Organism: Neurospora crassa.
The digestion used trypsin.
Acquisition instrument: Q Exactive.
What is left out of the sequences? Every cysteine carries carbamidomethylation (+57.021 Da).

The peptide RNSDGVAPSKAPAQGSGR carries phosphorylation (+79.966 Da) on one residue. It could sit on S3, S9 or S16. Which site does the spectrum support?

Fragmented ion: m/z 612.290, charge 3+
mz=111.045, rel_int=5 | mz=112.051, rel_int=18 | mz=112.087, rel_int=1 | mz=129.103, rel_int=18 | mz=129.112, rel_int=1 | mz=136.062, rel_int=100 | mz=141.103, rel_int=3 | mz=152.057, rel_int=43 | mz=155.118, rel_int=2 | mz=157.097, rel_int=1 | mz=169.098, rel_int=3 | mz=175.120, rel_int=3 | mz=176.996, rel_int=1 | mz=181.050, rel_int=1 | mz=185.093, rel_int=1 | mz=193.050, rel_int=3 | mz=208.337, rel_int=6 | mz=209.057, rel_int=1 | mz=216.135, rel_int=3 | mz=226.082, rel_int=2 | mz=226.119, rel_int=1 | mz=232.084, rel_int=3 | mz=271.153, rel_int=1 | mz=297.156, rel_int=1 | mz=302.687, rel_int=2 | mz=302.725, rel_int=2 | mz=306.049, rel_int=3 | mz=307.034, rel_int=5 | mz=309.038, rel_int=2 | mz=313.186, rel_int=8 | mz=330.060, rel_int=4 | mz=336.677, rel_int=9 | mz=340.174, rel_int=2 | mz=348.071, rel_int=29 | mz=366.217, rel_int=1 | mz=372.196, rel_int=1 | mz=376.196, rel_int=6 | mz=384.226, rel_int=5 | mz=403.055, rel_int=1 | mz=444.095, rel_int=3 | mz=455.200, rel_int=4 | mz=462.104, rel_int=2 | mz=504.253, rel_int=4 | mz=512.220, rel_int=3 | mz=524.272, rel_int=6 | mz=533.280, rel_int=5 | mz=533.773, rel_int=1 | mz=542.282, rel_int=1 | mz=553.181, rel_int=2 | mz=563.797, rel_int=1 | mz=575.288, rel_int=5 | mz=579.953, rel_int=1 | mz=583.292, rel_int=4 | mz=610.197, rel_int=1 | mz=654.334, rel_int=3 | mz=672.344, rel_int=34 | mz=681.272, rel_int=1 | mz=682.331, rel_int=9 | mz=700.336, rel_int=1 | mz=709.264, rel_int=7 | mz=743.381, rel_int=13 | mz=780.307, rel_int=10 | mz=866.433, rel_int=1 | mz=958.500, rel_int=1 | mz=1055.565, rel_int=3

The modified site is S3, giving RNS[+79.9663]DGVAPSKAPAQGSGR. The ion evidence from b6 at 709.264, b7 at 780.307 and y11 at 1055.565 matches a modified S3 and not a modification on S9. Evidence: y7 at 672.344, y8 at 743.381 and b7 at 780.307. Fits S3. Does not fit S16.

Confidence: high, 99%
Assignments:
112.087  imm R-NH3
129.112  a1
175.120  y1
271.153  b2
297.156  PAQ internal
313.186  PSK internal
336.677  y7²⁺
340.174  b3-H3PO4
372.196  y8²⁺
376.196  y4
384.226  APSK internal
455.200  b4-H3PO4
504.253  y5
512.220  b5-H3PO4
533.280  b11-H3PO4²⁺
553.181  b4
563.797  y12²⁺
575.288  y6
610.197  b5
654.334  y7-H2O
672.344  y7
681.272  a6
682.331  b7-H3PO4
709.264  b6
743.381  y8
780.307  b7
958.500  y10
1055.565  y11